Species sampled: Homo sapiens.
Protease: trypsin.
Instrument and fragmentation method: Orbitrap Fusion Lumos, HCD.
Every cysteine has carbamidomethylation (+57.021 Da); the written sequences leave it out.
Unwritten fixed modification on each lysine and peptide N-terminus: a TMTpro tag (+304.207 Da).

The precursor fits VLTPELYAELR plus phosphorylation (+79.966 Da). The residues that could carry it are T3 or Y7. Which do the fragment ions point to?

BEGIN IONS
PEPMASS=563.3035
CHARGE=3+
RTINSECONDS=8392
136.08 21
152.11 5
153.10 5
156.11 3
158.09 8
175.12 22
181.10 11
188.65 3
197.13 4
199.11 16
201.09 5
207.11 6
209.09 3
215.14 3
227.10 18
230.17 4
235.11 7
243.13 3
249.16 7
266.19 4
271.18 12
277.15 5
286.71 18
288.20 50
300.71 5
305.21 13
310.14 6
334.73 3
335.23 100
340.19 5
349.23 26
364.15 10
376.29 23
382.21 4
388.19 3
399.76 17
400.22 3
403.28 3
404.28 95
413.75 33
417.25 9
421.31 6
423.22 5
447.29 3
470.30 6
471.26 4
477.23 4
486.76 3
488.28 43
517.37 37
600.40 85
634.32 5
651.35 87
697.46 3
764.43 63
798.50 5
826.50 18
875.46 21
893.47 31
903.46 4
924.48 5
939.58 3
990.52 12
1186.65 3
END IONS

On the basis of y5 at 651.35, y6 at 764.43 and y7 at 893.47, the site that fits is T3, not Y7. The site is T3, and the peptide is written VLT(+79.97)PELYAELR.

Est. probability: 0.99
Annotated peaks:
- imm. Y, 136.08
- y1-NH3, 158.09
- y1, 175.12
- int PE-CO, 199.11
- int AE, 201.09
- int YA-CO, 207.11
- int PE-H2O, 209.09
- int EL-CO, 215.14
- int PE, 227.10
- int YA, 235.11
- int EL, 243.13
- int LY-CO, 249.16
- y2-NH3, 271.18
- int LY, 277.15
- y2, 288.20
- whole tag, 305.21
- int PEL, 340.19
- int YAE, 364.15
- a1, 376.29
- y3-NH3, 400.22
- b1, 404.28
- y3, 417.25
- y4-NH3, 471.26
- int ELYA, 477.23
- y8-H2O(2+), 486.76
- y4, 488.28
- b2, 517.37
- b3-H3PO4, 600.40
- y5-NH3, 634.32
- y5, 651.35
- b4-H3PO4, 697.46
- y6, 764.43
- b5-H3PO4, 826.50
- y7-H2O, 875.46
- y7, 893.47
- b5, 924.48
- b6-H3PO4, 939.58
- y8, 990.52
- y10-H3PO4, 1186.65